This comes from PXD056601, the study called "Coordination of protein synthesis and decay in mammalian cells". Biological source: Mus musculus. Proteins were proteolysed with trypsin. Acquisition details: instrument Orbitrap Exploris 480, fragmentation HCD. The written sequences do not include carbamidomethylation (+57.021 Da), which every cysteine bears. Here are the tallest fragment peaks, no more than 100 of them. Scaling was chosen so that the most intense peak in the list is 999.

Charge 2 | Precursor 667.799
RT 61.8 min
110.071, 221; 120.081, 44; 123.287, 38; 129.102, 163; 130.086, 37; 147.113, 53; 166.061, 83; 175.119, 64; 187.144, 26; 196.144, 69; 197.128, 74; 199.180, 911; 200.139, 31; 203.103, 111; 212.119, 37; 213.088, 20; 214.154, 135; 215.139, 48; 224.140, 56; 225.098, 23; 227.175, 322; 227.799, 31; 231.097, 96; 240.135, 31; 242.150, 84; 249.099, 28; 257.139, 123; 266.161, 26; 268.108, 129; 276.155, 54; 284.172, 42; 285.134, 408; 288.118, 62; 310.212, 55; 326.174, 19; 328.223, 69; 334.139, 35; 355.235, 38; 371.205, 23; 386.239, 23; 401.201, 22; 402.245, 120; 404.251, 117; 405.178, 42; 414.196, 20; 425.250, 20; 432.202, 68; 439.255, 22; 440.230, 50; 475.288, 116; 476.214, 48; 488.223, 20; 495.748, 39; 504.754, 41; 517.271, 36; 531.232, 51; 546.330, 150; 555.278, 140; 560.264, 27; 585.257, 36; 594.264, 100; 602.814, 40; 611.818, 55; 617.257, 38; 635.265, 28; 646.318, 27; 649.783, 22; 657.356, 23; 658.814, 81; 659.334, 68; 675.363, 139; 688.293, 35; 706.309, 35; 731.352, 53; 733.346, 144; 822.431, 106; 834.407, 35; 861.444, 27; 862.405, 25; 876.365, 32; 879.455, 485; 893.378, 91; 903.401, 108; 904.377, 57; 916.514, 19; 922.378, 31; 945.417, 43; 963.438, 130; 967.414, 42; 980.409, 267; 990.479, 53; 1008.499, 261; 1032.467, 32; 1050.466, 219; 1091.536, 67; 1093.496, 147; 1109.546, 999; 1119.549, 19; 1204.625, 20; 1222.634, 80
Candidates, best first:
- FHFGDSLCSHK, high
Modified residues: only the fixed ones | Formula: C59H83N17O17S | Monoisotopic mass: 1333.5874 Da | Explained intensity: 19% | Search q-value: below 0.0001 | Measured neutral mass: 1333.583 Da | Order taken from the database: G4-D5, S6-L7
Fragment matches: 285.134 [b2], 110.071 [Imm-H], 1050.466 [y9], 129.102 [y1-H2O], 257.139 [a2], 903.401 [y8], 594.264 [y10++], 432.202 [b3], 731.352 [y6], 147.113 [y1], 531.232 [y4], 120.081 [Imm-F], 284.172 [y2], 130.086 [y1-NH3], 585.257 [y10-H2O++], 1032.467 [y9-H2O], 266.161 [y2-H2O], 371.205 [y3], 414.196 [b3-H2O]
Apparently also in the isolation window: IITEGFEAAKEK/2 at m/z 668.36, with 227.175 [b2], 276.155 [y2], 328.223 [b3], 404.251 [y3], 475.288 [y4], 675.363 [y6], 822.431 [y7], 879.455 [y8], 1008.499 [y9], 1109.546 [y10], 1222.634 [y11]